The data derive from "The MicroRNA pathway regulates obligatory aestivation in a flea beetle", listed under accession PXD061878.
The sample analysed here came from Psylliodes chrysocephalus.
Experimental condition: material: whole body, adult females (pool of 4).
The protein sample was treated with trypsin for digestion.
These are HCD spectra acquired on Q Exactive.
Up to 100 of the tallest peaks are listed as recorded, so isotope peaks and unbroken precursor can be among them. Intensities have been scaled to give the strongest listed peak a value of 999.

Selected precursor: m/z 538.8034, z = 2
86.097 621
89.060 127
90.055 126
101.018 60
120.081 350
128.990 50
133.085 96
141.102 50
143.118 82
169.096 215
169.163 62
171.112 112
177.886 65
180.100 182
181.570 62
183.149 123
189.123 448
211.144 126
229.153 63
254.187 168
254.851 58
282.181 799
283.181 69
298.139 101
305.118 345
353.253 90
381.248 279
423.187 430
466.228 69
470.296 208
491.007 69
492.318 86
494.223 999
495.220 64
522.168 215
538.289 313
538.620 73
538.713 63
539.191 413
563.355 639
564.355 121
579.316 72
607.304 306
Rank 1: [Gln->pyro-Glu]-QDVPAIPIAVA
Confidence in the match: high
Mods: cyclisation to pyroglutamate on the N-terminus; Theoretical neutral mass: 1075.5914 Da; Mass error: +0.8 ppm; Share of listed intensity explained: 66%; Cleavages seen: 5 of 10; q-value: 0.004; Source protein: 40S ribosomal protein S3 (PSYICH_LOCUS3492, A0A9P0G4L9); Residues: 231-241; Order not shown by the fragments: Q1-P4, P7-A9
Peak identities: b5 494.223, internal PAI 282.181, internal PAIPIA 563.355, Imm-L/I 86.097, y2 189.123, b4 423.187, b6 607.304, internal VPAI 381.248, internal PA 169.096, y5 470.296, y1 90.055, internal IP 211.144, internal IP-CO 183.149, internal PAIPIA iso1 564.355, y2-H2O 171.112, a3 298.139, internal PAIPI 492.318, a6 579.316, internal PAI iso1 283.181, a5 466.228, internal PA-CO 141.102